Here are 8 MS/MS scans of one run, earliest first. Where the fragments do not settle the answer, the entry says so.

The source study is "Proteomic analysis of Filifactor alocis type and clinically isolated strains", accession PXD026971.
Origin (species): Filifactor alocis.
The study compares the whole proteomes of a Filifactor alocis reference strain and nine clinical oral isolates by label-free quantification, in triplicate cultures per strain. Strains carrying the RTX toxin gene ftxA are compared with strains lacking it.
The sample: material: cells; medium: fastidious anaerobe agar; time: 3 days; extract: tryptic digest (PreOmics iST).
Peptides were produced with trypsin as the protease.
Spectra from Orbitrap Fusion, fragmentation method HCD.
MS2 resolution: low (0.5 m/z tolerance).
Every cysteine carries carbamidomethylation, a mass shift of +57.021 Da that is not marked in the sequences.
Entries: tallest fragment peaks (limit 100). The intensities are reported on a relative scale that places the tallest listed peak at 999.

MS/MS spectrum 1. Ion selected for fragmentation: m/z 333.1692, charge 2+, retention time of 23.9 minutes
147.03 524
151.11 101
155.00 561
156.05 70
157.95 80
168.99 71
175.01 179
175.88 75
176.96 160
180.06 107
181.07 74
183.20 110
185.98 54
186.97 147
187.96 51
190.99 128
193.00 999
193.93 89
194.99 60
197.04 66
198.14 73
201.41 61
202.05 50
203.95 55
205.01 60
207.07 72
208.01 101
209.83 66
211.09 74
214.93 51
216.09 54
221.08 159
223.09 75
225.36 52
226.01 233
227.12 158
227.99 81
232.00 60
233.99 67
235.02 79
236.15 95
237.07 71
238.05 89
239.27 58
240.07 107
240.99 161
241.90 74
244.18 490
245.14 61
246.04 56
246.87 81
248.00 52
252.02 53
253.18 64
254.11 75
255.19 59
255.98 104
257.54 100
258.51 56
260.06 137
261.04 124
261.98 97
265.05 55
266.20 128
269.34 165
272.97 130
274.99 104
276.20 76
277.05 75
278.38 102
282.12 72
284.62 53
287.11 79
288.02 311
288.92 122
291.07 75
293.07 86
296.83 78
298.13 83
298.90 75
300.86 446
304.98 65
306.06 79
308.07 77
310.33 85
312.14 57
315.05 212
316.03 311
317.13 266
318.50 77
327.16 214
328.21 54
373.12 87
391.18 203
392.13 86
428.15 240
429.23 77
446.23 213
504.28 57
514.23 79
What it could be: no peptide assigned
Observed mass: 664.324 Da

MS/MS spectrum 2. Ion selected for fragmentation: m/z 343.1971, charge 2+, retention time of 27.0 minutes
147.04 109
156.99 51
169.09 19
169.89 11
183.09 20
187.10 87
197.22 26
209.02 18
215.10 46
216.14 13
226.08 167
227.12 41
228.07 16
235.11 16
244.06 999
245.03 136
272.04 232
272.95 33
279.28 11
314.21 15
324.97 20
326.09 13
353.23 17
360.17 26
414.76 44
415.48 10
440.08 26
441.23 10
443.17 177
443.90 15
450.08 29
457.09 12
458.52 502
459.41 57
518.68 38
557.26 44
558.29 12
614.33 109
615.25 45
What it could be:
1. AGVDVPK (prob. 85%)
Observed mass: 684.380 Da
Labelled peaks: 244.06: y2 | 226.08: y2-H2O | 614.33: y6 | 147.04: y1 | 615.25: y6 isotope | 557.26: y5 | 558.29: y5 isotope

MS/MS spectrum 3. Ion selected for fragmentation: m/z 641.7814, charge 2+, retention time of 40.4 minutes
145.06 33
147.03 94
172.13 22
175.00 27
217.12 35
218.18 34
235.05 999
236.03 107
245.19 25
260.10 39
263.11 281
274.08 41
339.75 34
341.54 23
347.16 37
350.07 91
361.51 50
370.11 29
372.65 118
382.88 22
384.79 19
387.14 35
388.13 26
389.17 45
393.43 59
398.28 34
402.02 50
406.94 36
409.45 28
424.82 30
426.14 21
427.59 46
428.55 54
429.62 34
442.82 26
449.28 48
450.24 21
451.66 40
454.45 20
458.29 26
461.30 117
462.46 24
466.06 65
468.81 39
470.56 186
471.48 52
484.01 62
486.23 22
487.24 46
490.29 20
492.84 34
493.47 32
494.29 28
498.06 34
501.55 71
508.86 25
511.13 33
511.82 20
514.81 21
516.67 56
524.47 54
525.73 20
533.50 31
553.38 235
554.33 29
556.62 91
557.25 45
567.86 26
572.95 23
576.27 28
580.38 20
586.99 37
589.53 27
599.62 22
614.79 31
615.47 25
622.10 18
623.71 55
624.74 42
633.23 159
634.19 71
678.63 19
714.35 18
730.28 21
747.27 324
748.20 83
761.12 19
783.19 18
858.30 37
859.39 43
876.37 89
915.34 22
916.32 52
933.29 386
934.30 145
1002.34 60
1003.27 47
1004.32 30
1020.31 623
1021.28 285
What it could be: unknown
Observed mass: 1281.548 Da

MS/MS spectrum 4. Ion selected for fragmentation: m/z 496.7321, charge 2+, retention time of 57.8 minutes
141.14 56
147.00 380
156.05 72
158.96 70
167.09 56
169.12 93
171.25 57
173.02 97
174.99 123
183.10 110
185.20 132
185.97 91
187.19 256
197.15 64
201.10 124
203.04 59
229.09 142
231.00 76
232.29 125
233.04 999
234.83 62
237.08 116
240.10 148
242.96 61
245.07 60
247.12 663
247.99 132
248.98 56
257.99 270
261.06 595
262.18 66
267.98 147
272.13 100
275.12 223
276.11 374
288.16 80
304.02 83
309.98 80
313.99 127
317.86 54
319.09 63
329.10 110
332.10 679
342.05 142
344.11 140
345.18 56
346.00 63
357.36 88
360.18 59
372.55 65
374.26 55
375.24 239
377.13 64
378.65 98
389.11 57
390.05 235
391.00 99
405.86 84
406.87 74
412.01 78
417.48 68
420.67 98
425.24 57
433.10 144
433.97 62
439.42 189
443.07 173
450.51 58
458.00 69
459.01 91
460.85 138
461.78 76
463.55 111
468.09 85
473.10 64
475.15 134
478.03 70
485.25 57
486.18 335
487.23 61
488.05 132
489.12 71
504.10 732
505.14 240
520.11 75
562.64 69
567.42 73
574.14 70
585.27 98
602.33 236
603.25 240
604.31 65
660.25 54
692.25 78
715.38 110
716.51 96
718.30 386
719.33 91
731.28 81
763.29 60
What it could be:
1. (-17.03)-QYDVEVEK (prob. 80%)
Observed mass: 991.450 Da
Labelled peaks: 504.10: y4 | 247.12: a2 | 718.30: y6 | 147.00: y1 | 276.11: y2 | 257.99: b2-NH3 | 505.14: y4 isotope | 603.25: y5 | 375.24: y3 | 390.05: b3 | 275.12: b2 | 585.27: y5-H2O | 719.33: y6 isotope | 604.31: y5 isotope

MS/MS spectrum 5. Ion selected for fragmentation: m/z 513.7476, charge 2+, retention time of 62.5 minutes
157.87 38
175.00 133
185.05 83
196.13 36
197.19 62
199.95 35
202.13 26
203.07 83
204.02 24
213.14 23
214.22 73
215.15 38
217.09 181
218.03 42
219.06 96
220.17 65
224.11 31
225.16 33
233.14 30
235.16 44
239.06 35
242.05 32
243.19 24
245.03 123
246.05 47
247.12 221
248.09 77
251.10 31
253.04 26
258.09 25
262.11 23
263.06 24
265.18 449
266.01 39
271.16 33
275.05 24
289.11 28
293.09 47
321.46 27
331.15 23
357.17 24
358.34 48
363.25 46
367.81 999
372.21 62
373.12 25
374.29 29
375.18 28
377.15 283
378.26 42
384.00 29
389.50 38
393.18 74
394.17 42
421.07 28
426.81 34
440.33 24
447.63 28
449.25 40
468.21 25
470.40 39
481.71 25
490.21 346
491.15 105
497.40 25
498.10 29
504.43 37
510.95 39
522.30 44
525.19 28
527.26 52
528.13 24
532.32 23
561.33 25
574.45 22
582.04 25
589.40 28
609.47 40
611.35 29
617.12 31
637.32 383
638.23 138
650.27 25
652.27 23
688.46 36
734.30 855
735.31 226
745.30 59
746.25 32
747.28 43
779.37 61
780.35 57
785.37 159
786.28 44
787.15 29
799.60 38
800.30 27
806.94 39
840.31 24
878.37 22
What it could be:
1. EYPFLSDR (prob. 85%)
Observed mass: 1025.481 Da
Labelled peaks: 367.81: y6++ | 734.30: y6 | 265.18: a2 | 637.32: y5 | 490.21: y4 | 377.15: y3 | 735.31: y6 isotope | 638.23: y5 isotope | 175.00: y1 | 491.15: y4 isotope | 372.21: b3-H2O | 293.09: b2 | 378.26: y3 isotope | 650.27: b5 | 275.05: b2-H2O

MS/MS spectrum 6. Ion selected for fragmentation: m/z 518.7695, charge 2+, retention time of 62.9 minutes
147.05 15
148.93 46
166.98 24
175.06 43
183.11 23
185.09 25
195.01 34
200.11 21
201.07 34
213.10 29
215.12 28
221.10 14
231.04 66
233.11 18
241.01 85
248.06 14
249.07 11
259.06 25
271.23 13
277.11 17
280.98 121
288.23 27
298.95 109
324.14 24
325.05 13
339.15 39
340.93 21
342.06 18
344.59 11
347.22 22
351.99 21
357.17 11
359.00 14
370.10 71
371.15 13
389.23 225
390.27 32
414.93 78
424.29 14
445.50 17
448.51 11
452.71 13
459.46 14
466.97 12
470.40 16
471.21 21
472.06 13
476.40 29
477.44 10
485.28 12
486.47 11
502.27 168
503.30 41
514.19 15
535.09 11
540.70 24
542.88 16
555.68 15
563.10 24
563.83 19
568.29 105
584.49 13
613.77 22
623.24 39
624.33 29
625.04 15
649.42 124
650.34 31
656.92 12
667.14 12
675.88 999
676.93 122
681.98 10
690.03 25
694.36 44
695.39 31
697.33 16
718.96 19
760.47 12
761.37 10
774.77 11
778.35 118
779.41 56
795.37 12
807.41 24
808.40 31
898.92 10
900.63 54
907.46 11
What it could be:
1. EEEFITLR (prob. 99%)
Observed mass: 1035.524 Da
Labelled peaks: 389.23: y3 | 502.27: y4 | 649.42: y5 | 778.35: y6 | 241.01: b2-H2O | 370.10: b3-H2O | 231.04: a2 | 779.41: y6 isotope | 175.06: y1 | 503.30: y4 isotope | 390.27: y3 isotope | 650.34: y5 isotope | 288.23: y2 | 259.06: b2

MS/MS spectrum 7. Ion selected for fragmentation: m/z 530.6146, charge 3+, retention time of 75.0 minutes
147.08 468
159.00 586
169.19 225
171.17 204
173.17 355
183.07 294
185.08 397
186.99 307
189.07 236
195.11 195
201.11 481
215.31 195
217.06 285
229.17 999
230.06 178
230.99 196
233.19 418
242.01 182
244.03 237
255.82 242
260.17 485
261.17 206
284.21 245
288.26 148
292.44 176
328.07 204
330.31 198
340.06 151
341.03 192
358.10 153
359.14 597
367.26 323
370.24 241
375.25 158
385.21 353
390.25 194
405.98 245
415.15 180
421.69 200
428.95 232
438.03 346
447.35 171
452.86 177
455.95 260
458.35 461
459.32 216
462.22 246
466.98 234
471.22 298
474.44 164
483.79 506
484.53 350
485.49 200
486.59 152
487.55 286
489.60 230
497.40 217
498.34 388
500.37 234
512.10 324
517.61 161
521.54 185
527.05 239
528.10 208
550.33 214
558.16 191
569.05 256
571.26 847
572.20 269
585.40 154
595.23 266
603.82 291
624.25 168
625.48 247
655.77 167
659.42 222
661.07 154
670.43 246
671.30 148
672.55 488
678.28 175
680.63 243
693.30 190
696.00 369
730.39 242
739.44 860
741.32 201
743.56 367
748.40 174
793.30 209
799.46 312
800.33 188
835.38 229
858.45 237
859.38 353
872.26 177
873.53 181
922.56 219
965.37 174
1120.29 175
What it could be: unidentified
Observed mass: 1588.822 Da

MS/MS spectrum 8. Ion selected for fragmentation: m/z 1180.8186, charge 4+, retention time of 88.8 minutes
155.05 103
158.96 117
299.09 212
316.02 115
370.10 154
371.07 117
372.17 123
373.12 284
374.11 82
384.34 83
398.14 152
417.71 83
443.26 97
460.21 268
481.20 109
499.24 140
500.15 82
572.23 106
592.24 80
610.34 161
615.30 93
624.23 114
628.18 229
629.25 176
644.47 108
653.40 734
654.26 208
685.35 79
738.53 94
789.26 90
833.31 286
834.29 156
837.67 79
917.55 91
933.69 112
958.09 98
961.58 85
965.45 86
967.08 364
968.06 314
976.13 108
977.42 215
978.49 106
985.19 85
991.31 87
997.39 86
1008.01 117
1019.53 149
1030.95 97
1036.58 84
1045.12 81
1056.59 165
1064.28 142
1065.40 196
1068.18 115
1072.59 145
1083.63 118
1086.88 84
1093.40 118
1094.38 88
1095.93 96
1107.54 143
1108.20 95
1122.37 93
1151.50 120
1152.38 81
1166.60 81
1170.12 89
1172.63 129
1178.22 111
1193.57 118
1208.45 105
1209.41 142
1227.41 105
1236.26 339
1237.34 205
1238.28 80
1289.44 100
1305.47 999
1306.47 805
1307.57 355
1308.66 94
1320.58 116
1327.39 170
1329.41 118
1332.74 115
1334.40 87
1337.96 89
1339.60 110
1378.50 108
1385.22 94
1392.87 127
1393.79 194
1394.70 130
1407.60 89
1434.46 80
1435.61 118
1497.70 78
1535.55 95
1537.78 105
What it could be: no reliable match
Observed mass: 4719.245 Da